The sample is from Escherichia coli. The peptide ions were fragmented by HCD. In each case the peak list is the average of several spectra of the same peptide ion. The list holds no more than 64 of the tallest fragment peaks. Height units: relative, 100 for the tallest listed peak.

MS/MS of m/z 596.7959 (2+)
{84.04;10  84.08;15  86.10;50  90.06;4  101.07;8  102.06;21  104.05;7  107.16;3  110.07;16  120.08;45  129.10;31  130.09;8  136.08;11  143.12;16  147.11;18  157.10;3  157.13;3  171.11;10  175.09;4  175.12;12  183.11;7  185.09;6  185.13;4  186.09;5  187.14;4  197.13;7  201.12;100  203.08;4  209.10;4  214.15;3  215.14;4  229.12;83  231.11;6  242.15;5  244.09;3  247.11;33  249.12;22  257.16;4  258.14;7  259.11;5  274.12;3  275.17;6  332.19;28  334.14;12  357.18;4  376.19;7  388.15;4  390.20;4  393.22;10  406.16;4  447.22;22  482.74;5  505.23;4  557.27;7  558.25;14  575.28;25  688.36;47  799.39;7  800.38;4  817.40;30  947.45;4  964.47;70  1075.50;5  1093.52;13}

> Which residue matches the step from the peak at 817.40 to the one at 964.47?
A gap of 147.07 fits phenylalanine (F), residue mass 147.07.

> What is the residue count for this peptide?
The peptide has 10 residues.

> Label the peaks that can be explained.
immonium E-H2O = 84.04, immonium K-NH3 = 84.08, immonium L/I = 86.10, immonium Q = 101.07, immonium E = 102.06, immonium F = 120.08, y1-H2O+ = 129.10, y1-NH3+ = 130.09, y1+ = 147.11, int(GQ) = 186.09, a2+ = 201.12, int(IQ-CO) = 214.15, b2+ = 229.12, int(IQ) = 242.15, int(QD) = 244.09, y2-H2O+ = 257.16, y2-NH3+ = 258.14, y2+ = 275.17, y3+ = 332.19, int(IQD) = 357.18, b3+ = 376.19, int(EFE-H2O) = 388.15, int(FEI) = 390.20, int(EFE) = 406.16, y4+ = 447.22, y8++ = 482.74, b4+ = 505.23, y5-H2O+ = 557.27, y5-NH3+ = 558.25, y5+ = 575.28, y6+ = 688.36, y7-H2O+ = 799.39, y7-NH3+ = 800.38, y7+ = 817.40, y8-NH3+ = 947.45, y8+ = 964.47, y9-H2O+ = 1075.50, y9+ = 1093.52

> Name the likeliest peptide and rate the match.
1. VEFEIQDGQK [firm]

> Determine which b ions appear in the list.
b2, b3 and b4.

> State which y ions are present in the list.
y1, y2, y3, y4, y5, y6, y7, y8 and y9.

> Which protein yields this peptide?
Cold shock-like protein CspC (cspC, P0A9Y6), residues 50 to 59.

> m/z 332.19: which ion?
What appears at m/z 332.19 is y3+, namely the last 3 residues (GQK), charge 1+.